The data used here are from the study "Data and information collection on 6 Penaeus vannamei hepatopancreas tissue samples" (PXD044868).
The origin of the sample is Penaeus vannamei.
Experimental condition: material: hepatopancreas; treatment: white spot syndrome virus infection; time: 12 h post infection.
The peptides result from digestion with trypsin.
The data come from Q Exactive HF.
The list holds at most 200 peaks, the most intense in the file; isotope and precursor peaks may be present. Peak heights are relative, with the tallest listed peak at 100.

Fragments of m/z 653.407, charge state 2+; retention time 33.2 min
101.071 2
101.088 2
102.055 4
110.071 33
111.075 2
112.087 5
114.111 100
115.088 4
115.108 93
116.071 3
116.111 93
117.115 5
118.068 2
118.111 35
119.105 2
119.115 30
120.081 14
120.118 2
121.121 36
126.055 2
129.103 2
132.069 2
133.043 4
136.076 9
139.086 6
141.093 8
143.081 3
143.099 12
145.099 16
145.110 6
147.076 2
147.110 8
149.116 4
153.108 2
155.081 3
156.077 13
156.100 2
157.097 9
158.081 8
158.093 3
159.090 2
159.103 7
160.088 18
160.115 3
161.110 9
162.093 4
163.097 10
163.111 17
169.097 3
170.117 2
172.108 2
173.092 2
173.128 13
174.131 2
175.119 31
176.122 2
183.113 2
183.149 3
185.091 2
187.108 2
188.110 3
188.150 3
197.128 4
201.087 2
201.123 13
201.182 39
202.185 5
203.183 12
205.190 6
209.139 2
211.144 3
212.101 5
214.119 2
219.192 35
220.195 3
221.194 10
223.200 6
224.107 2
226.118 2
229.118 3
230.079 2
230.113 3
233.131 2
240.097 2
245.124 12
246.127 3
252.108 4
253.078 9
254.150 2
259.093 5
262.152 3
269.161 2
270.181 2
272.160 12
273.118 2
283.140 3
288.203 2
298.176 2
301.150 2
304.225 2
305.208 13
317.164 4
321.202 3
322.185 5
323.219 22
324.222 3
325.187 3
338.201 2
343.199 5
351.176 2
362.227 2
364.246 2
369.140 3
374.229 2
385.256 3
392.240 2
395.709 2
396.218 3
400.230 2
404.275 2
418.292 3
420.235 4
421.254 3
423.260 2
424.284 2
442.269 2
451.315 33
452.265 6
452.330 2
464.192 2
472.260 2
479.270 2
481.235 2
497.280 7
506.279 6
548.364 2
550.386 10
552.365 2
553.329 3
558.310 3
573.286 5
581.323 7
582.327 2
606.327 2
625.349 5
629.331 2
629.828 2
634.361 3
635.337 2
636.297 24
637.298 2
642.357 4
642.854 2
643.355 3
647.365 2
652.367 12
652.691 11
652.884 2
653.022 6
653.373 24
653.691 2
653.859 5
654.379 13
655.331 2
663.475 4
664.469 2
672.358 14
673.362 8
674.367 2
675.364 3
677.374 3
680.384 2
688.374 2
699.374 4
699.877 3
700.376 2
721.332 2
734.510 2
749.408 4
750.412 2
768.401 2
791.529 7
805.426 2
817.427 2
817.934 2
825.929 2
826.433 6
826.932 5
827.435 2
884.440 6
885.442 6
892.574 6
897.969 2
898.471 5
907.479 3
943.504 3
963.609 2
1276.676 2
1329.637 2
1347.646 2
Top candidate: SIAAATGALVK[iTRAQ8plex] - high, 99%
Molecular formula: C51[13C]7H104N15[15N]O17
Cleavages seen: 9 of 10
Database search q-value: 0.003
From protein: I/LWEQ domain-containing protein (C7M84_017129, A0A423SL96)
Position in protein: 245-255
Neutral mass: 1304.799 Da
Order not fixed by the main ion series: S1-I2
Assignments: y1+ +K[iTRAQ8plex] at 451.315 | y2+ +V at 550.386 | y3+ +L at 663.475 | y4+ +A at 734.510 | y5+ +G at 791.529 | y6+ +T at 892.574 | y7+ +A at 963.609 | b2+ +SI at 201.123 | b3+ +A at 272.160 | b4+ +A at 343.199 | b2-H2O+ at 183.113 | b3-H2O+ at 254.150 | b4-H2O+ at 325.187 | b5-H2O+ at 396.218 | b6-H2O+ at 497.280 | a2+ at 173.128 | reporter at 114.111 | reporter at 115.108 | reporter at 116.111 | reporter at 117.115 | reporter at 118.111 | reporter at 119.105 | reporter at 119.115 | reporter at 120.118 | reporter at 121.121 | a2+ isotope at 174.131